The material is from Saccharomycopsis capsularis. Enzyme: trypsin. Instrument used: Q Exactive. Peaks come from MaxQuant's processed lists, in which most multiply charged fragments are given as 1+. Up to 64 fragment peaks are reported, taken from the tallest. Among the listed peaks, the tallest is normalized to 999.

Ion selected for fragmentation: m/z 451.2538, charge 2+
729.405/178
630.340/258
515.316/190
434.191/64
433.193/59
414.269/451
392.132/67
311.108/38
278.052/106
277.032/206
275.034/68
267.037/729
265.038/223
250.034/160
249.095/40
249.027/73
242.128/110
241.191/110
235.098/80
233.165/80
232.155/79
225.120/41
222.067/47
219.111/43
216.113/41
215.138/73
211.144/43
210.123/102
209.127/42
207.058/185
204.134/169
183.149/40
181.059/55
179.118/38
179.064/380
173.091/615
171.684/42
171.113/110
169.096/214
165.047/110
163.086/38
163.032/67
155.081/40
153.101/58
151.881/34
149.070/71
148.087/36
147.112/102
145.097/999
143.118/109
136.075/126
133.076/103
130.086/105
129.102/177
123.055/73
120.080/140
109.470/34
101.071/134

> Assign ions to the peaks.
129.102	y1-H2O
130.086	y1-NH3
145.097	a2
147.112	y1
155.081	b2-H2O
173.091	b2
204.134	y2
414.269	y4
515.316	y5
630.340	y6
729.405	y7

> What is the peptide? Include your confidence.
TAVDTPLGK
Match confidence: almost certain
Lower-ranked matches: n/a

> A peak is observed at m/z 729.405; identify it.
m/z 729.405 is identified as y7, representing the last 7 residues (VDTPLGK), charge 1+.

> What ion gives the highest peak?
The signal at m/z 145.097 corresponds to a2, namely the first 2 residues (TA), charge 1+, minus CO.

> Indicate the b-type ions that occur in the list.
b2.

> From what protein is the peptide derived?
Pentafunctional AROM polypeptide (DASC09_047580, A0AAV5QRL4, Saccharomycopsis crataegensis), residues 150 to 158.